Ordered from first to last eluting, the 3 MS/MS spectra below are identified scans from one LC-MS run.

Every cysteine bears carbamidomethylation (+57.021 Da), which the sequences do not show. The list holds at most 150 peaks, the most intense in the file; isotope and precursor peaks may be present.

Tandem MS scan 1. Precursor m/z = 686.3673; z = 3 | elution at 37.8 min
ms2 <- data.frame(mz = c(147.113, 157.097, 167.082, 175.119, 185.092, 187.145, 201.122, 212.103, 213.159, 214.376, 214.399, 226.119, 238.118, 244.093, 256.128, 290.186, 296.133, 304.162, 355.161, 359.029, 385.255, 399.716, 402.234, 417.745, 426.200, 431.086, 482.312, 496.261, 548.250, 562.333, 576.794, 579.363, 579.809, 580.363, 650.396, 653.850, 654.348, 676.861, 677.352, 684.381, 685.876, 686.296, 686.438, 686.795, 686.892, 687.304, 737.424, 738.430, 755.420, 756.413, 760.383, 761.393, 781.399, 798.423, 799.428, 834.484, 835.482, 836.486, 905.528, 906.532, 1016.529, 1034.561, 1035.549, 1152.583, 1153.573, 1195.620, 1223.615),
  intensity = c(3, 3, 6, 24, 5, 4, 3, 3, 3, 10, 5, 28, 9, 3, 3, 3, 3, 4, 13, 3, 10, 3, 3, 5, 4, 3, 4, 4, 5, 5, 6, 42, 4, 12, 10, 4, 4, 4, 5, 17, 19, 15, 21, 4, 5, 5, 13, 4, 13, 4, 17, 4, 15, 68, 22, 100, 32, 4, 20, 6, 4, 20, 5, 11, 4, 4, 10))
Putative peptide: RK[+43.0058]NIENPQEAPSAPPPIR
Conf.: probable
Alternatives: -
Protein: WH1 domain-containing protein (DPMN_088848, A0A9D4KVA4) | Observed mass: 2056.080 Da
Fragment matches: int(PS-CO) at 157.097; int(PS-H2O) at 167.082; y1 at 175.119; int(PS) at 185.092; int(NP) at 212.103; int(PQ) at 226.119; int(APS-H2O) at 238.118; int(EN) at 244.093; int(APS) at 256.128; y5²⁺ at 290.186; int(PQE) at 355.161; y3 at 385.255; b6²⁺ at 399.716; y8²⁺ at 417.745; int(PQEA) at 426.200; y4 at 482.312; y5-NH3 at 562.333; b9²⁺ at 576.794; y5 at 579.363; y5 13C at 580.363; y6 at 650.396; b5 at 684.381; y7 at 737.424; y7 13C at 738.430; b6-NH3 at 781.399; b6 at 798.423; b6 13C at 799.428; y8 at 834.484; y8 13C at 835.482; y8 13C2 at 836.486; y9 at 905.528; y9 13C at 906.532; y10 at 1034.561; b9 at 1152.583; a10 at 1195.620; b10 at 1223.615

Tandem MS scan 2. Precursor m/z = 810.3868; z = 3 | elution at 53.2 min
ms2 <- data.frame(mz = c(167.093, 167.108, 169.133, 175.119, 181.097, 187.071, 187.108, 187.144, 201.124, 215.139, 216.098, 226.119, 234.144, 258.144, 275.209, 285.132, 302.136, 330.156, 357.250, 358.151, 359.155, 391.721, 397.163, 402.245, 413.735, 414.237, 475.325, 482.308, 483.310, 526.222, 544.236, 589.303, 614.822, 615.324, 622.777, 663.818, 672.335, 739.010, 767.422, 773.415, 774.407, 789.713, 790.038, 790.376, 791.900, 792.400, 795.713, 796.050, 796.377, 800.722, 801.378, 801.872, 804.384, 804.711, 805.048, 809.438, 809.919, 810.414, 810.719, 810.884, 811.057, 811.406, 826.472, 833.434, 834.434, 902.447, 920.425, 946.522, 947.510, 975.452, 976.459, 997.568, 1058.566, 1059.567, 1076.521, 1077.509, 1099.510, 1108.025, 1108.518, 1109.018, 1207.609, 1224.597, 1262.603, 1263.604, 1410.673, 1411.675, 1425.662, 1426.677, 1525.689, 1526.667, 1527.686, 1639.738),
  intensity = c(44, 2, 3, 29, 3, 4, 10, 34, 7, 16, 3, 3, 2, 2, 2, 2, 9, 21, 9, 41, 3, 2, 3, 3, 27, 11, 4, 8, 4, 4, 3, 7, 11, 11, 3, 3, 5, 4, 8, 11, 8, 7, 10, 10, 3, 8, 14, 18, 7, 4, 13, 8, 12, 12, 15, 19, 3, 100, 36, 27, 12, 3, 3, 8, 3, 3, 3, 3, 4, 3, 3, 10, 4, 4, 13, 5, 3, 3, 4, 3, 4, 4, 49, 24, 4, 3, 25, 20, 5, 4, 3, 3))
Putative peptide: SVDASQNSLDADDYINEDSLKK as its M+2 isotope
Conf.: probable
Alternatives: -
Protein: Ankyrin (DPMN_032706, A0A9D4RKC4) | Observed mass: 2428.139 Da (M+2 peak)
Fragment matches: b2 at 187.108; y2 at 275.209; b3 at 302.136; y4 at 475.325; y7 at 833.434; y7 13C at 834.434; y16²⁺ at 920.425; y8 at 946.522; y17-H2O²⁺ at 975.452; y10 at 1224.597; y12 at 1410.673; y12 13C at 1411.675; y13 at 1525.689

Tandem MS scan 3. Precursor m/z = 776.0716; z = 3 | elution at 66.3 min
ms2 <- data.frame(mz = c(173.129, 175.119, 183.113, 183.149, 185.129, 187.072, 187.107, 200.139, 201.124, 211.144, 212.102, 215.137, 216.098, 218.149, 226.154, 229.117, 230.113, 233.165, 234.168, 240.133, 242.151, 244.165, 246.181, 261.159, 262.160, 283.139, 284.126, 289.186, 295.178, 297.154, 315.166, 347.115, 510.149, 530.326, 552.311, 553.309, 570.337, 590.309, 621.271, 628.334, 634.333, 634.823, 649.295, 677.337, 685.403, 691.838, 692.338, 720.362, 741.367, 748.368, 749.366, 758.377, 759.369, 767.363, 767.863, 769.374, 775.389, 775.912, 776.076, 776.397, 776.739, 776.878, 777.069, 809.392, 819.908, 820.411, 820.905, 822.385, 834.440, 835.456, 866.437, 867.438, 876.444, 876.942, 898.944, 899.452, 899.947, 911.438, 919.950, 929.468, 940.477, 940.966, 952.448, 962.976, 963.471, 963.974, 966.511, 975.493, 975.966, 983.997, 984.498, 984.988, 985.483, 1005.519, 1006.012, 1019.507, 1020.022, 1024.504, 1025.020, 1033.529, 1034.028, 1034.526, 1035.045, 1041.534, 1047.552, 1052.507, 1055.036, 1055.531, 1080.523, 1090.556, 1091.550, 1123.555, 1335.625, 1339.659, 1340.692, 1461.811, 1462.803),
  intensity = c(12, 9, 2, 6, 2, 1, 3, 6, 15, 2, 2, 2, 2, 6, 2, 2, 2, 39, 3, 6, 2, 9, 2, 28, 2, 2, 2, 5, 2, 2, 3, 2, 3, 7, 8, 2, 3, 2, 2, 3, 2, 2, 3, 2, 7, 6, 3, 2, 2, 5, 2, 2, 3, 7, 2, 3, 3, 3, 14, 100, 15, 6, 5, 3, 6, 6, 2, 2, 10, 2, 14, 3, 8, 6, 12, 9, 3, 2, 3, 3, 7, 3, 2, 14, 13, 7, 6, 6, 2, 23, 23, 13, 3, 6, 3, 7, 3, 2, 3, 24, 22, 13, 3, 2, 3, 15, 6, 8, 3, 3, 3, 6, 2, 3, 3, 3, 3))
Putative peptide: FLVSQLAAGRSDDVTVDAGLAAK and a sodium ion in place of a proton (+21.982 Da), position not fixed by the fragments
Conf.: probable
Alternatives: -
Protein: Annexin (DPMN_098065, A0A9D4R6A9) | Observed mass: 2325.193 Da
Fragment matches: int(LA) at 185.129; int(DA) at 187.072; int(VS) at 187.107; y2-H2O at 200.139; y2-NH3 at 201.124; int(SQ) at 216.098; y2 at 218.149; a2 at 233.165; a2 13C at 234.168; int(QL) at 242.151; b2 at 261.159; b2 13C at 262.160; y3 at 289.186; int(VSQ-H2O) at 297.154; int(VSQ) at 315.166; y6 at 530.326; y7-NH3 at 628.334; b12²⁺ at 634.333; b13²⁺ at 691.838; b13²⁺ 13C at 692.338; y14²⁺ at 720.362; b14²⁺ at 741.367; precursor³⁺ at 776.076; y17²⁺ at 819.908; y17²⁺ 13C at 820.411; y18²⁺ at 876.444; y18²⁺ 13C at 876.942; b17²⁺ at 898.944; b17²⁺ 13C at 899.452; b17²⁺ 13C2 at 899.947; y19²⁺ at 940.477; b19²⁺ at 962.976; b19²⁺ 13C at 963.471; b19²⁺ 13C2 at 963.974; y20-NH3²⁺ at 975.493; y20²⁺ at 983.997; y20²⁺ 13C at 984.498; b20²⁺ at 1019.507; y21-H2O²⁺ at 1024.504; y21-NH3²⁺ at 1025.020; y21²⁺ at 1033.529; y21²⁺ 13C at 1034.028; y21²⁺ 13C2 at 1034.526; b21²⁺ at 1055.036; b21²⁺ 13C at 1055.531; b22²⁺ at 1090.556

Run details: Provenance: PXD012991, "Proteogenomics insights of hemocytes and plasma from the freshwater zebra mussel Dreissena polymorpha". Biological source: Dreissena polymorpha. The protein sample was treated with trypsin for digestion. These spectra were measured on Q Exactive.